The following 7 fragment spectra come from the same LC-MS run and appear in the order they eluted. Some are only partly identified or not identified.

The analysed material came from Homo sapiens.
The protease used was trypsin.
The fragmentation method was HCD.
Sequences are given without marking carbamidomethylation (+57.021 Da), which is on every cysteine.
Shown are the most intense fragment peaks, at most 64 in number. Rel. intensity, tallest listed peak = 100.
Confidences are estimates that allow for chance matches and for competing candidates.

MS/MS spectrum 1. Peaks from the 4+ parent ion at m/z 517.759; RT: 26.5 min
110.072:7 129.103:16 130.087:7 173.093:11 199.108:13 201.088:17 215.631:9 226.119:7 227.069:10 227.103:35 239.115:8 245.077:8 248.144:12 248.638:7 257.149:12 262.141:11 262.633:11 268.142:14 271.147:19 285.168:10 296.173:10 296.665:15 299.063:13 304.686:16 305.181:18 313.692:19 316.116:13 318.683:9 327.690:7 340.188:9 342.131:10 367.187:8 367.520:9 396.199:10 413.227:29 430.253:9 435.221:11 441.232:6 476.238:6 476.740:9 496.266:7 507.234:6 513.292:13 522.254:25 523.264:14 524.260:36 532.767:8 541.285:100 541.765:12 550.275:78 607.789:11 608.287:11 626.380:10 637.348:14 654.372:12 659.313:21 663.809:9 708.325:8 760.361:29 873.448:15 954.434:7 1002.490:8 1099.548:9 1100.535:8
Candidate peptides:
1. [Carbamyl]-LKQQIAEDPELTHSSSNK	0.90
Modified residues: carbamylation on the N-terminus
Calculated monoisotopic mass: 2067.0233 Da
Intensity explained: 34%
Cleavages seen: 8 of 17
From protein: Ras-related protein Rab-23 (RAB23, Q9ULC3)
Protein's organism: Homo sapiens
Residues the ladder does not order: L1-E7, S15-K18
Identified fragments: H immonium = 110.072, a1 = 129.103, y1-NH3 = 130.087, internal-AED = 316.116, internal-PEL = 340.188, internal-EDP = 342.131, y10+++ = 367.187, y10+++ isotope = 367.520, y4 = 435.221, b8-NH3++ = 476.740, y5 = 522.254, y10-NH3++ = 541.765, y10++ = 550.275, y11++ = 607.789, y11++ isotope = 608.287, y6 = 659.313, y7 = 760.361, y8 = 873.448, y9 = 1002.490, y10 = 1099.548

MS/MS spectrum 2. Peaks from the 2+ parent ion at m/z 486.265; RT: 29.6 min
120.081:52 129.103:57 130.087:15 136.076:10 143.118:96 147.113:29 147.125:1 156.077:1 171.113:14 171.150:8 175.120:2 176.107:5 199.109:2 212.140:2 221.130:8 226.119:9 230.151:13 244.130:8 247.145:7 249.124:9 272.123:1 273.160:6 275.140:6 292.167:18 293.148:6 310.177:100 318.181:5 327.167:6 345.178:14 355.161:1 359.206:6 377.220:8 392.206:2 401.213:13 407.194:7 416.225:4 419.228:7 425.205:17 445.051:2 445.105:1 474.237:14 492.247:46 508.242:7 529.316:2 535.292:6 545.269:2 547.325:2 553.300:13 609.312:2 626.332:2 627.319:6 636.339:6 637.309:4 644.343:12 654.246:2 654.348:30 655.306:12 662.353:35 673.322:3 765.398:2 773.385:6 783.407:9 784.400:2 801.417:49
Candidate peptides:
1. GIFTKDYK	0.99
Modified residues: none
Calculated monoisotopic mass: 970.5124 Da
Intensity explained: 87%
Cleavages seen: 6 of 7
From protein: Ras-related protein Rab-23 (RAB23, Q9ULC3)
Protein's organism: Homo sapiens
Residues the ladder does not order: G1-I2
Identified fragments: F immonium = 120.081, y1-H2O = 129.103, y1-NH3 = 130.087, Y immonium = 136.076, a2 = 143.118, y1 = 147.113, b2 = 171.113, internal-TK-H2O = 212.140, internal-FT-CO = 221.130, internal-TK = 230.151, internal-KD = 244.130, internal-FT = 249.124, y2-H2O = 292.167, y2-NH3 = 293.148, y2 = 310.177, b3 = 318.181, internal-TKD-H2O = 327.167, internal-TKD = 345.178, internal-FTK-H2O = 359.206, internal-FTK = 377.220, y6-H2O++ = 392.206, y6++ = 401.213, y3-H2O = 407.194, b4 = 419.228, y3 = 425.205, internal-FTKD = 492.247, internal-TKDY = 508.242, b5-H2O = 529.316, y4-H2O = 535.292, b5 = 547.325, y4 = 553.300, y5-H2O = 636.339, b6-H2O = 644.343, y5 = 654.348, b6 = 662.353, y6-H2O = 783.407, y6 = 801.417

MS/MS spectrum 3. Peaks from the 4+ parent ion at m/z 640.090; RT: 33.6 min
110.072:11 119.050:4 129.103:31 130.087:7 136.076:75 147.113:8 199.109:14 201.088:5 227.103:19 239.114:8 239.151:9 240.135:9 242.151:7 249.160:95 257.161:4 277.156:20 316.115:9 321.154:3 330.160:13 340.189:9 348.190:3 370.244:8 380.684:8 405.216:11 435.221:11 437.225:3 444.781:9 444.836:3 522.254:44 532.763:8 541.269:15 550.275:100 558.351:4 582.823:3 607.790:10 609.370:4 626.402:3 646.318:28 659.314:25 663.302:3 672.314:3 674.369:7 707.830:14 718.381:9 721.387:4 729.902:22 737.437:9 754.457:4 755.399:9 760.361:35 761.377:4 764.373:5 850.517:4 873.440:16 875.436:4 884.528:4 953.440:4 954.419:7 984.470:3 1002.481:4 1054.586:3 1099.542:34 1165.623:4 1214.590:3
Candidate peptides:
1. YLQKLKQQIAEDPELTHSSSNK	0.99
Modified residues: none
Calculated monoisotopic mass: 2556.3184 Da
Intensity explained: 83%
Cleavages seen: 15 of 21
From protein: Ras-related protein Rab-23 (RAB23, Q9ULC3)
Protein's organism: Homo sapiens
Residues the ladder does not order: Y1-L2, K4-Q8, S20-N21
Identified fragments: H immonium = 110.072, y1-H2O = 129.103, y1-NH3 = 130.087, Y immonium = 136.076, y1 = 147.113, internal-PE-CO = 199.109, internal-AE = 201.088, internal-PE = 227.103, internal-TH = 239.114, internal-LQ = 242.151, a2 = 249.160, internal-QK = 257.161, b2 = 277.156, internal-AED = 316.115, y6-H2O++ = 321.154, y6++ = 330.160, internal-PEL = 340.189, y3 = 348.190, internal-LQK = 370.244, y7++ = 380.684, b3 = 405.216, y4 = 435.221, y8++ = 437.225, y5 = 522.254, y10-H2O++ = 541.269, y10++ = 550.275, y11++ = 607.790, y6 = 659.314, y12-H2O++ = 663.302, y12++ = 672.314, y13++ = 707.830, y19+++ = 718.381, b12-NH3++ = 721.387, b12++ = 729.902, y7 = 760.361, y14++ = 764.373, y8 = 873.440, b7-H2O = 884.528, y9-H2O = 984.470, y9 = 1002.481, y10 = 1099.542

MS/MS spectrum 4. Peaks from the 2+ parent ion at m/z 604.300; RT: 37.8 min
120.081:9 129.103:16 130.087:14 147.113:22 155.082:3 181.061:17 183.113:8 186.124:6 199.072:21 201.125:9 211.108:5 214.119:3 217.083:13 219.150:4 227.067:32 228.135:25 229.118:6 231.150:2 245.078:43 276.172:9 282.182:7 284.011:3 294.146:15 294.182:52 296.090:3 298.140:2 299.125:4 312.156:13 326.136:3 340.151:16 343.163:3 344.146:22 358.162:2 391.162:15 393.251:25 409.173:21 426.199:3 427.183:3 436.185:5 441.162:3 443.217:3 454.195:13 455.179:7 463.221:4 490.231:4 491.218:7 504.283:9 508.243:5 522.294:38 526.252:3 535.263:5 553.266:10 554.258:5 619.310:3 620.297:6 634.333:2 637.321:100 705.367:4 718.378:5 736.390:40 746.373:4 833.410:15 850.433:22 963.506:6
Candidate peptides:
1. EDLNVN[Deamidated]EVFK	0.99
Modified residues: deamidation on N6
Calculated monoisotopic mass: 1206.5768 Da
Intensity explained: 76%
Cleavages seen: 8 of 9
From protein: Ras-related protein Rab-23 (RAB23, Q9ULC3)
Protein's organism: Homo sapiens
Residues the ladder does not order: E1-D2
Identified fragments: F immonium = 120.081, y1-H2O = 129.103, y1-NH3 = 130.087, y1 = 147.113, internal-NV-CO = 186.124, internal-DL-CO = 201.125, internal-NV = 214.119, a2 = 217.083, b2-H2O = 227.067, internal-LN = 228.135, internal-DL = 229.118, b2 = 245.078, y2-H2O = 276.172, y2 = 294.182, internal-VN[Deamidated]E-H2O = 326.136, b3-H2O = 340.151, internal-DLN = 343.163, internal-VN[Deamidated]E = 344.146, b3 = 358.162, y3 = 393.251, internal-VN[Deamidated]EV = 443.217, b4-H2O = 454.195, b4-NH3 = 455.179, internal-N[Deamidated]EVF = 491.218, y4-H2O = 504.283, y4 = 522.294, b5-H2O = 553.266, y5-H2O = 619.310, y5-NH3 = 620.297, y5 = 637.321, y6-H2O = 718.378, y6 = 736.390, y7-NH3 = 833.410, y7 = 850.433

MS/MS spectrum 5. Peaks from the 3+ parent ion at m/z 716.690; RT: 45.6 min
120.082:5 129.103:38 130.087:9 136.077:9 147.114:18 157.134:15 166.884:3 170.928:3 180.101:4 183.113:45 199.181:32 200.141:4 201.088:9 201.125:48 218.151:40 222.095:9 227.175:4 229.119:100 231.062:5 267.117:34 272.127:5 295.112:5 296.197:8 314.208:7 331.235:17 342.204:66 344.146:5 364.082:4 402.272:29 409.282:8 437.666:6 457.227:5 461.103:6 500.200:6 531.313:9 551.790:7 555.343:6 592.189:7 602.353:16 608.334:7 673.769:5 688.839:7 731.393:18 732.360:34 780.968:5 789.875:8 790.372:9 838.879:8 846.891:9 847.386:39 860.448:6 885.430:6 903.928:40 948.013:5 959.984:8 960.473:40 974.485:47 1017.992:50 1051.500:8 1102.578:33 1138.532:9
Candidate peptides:
1. IDLLDDSCIKN[Deamidated]EEAEALAK	0.80
2. IDLLDDSCIKNEEAEALAK as its M+1 isotope	0.10
The 1 Da shift has two readings: isotope or deamidation.
From protein: Ras-related protein Rab-23 (RAB23, Q9ULC3)
Protein's organism: Homo sapiens
Identified fragments (best match): y1-H2O = 129.103, y1-NH3 = 130.087, y1 = 147.114, internal-LL-CO = 199.181, y2-H2O = 200.141, internal-EA = 201.088, a2 = 201.125, y2 = 218.151, internal-LL = 227.175, b2 = 229.119, internal-DD = 231.062, internal-AEA = 272.127, a3 = 314.208, y3 = 331.235, b3 = 342.204, internal-LDD = 344.146, y4 = 402.272, y5 = 531.313, y6 = 602.353, y12++ = 688.839, y7 = 731.393, y13++ = 732.360, y14++ = 789.875, y14++ isotope = 790.372, y15-NH3++ = 838.879, y15++ = 847.386, y8 = 860.448, y16++ = 903.928, y17++ = 960.473, y18++ = 1017.992

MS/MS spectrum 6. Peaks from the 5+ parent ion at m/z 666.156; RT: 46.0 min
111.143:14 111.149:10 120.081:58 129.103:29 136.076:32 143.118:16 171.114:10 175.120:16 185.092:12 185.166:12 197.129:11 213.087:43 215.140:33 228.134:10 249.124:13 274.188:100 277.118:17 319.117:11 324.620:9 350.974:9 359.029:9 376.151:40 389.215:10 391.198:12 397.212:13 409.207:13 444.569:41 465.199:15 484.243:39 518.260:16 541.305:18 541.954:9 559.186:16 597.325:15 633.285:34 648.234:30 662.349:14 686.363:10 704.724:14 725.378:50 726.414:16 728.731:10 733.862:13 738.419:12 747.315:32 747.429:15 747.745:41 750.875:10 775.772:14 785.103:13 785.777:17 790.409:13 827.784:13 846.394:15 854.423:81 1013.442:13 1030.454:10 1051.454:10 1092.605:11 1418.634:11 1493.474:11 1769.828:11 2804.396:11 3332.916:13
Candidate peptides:
1. GIFTKDYKKTIGVDFLERQIQVNDEDVR	0.99
Modified residues: none
Calculated monoisotopic mass: 3325.7307 Da
Intensity explained: 34%
Cleavages seen: 15 of 27
From protein: Ras-related protein Rab-23 (RAB23, Q9ULC3)
Protein's organism: Homo sapiens
Residues the ladder does not order: G1-I2, F3-D6, Y7-K9, T10-V13, D14-L16, Q19-I20
Identified fragments: F immonium = 120.081, Y immonium = 136.076, a2 = 143.118, b2 = 171.114, y1 = 175.120, y2 = 274.188, y3 = 389.215, y4 = 518.260, b9++ = 541.305, y5 = 633.285, b6 = 662.349, y11++ = 686.363, b18+++ = 704.724, b13++ = 726.414, y6 = 747.315, y12++ = 750.875, b20+++ = 785.103, b21+++ = 827.784, y7 = 846.394

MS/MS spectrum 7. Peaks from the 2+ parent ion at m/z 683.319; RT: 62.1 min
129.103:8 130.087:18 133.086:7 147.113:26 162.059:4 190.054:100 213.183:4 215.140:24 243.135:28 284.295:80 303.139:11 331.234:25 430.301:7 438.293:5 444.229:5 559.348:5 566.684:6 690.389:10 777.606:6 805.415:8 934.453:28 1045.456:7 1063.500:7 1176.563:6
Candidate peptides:
1. [Acetyl]-M[Oxidation]LEEDMEVAIK	0.99
Modified residues: acetylation on the N-terminus and oxidation on M1
Calculated monoisotopic mass: 1364.6204 Da
Intensity explained: 71%
Cleavages seen: 9 of 10
From protein: Ras-related protein Rab-23 (RAB23, Q9ULC3)
Protein's organism: Homo sapiens
Residues the ladder does not order: A9-I10
Identified fragments: y1-H2O = 129.103, y1-NH3 = 130.087, y1 = 147.113, a1 = 162.059, b1 = 190.054, internal-LE-CO = 215.140, internal-LE = 243.135, b2 = 303.139, y3 = 331.234, y4 = 430.301, y5 = 559.348, y6 = 690.389, y7 = 805.415, y8 = 934.453, y9 = 1063.500